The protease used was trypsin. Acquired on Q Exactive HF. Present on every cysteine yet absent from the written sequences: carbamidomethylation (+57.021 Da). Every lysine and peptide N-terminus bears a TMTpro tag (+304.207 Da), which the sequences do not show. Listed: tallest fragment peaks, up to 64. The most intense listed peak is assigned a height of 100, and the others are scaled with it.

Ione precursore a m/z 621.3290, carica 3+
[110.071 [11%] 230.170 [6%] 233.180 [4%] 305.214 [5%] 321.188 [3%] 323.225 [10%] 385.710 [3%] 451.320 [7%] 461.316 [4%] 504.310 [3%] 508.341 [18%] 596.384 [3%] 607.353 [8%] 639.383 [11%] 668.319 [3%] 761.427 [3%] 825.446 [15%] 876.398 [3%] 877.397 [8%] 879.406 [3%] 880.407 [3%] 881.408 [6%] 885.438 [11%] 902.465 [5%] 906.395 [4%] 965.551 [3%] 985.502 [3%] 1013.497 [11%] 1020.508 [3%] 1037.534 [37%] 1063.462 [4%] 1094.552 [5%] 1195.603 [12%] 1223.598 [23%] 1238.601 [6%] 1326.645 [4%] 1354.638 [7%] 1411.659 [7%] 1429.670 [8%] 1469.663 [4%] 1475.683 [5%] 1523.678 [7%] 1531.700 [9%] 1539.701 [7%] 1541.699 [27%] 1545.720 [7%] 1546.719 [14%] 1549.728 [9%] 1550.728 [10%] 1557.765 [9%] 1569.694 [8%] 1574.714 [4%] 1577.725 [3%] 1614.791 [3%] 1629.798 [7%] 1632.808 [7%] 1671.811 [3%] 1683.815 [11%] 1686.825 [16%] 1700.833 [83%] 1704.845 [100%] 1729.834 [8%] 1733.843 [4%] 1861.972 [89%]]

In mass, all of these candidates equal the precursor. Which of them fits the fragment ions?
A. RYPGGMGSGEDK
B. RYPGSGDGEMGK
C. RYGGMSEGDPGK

B
b and y ions with a match: 4 for A, 11 for B and 6 for C.

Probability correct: 0.99
Peak annotations: 305.214: cleaved tag, 451.320: y1, 461.316: b1, 508.341: y2, 596.384: a2, 607.353: b2-17, 639.383: y3, 761.427: b4-17, 825.446: y5, 1020.508: b7-17, 1037.534: b7, 1094.552: b8, 1195.603: a9, 1223.598: b9, 1238.601: y10, 1326.645: a10, 1354.638: b10, 1411.659: b11, 1861.972: precursor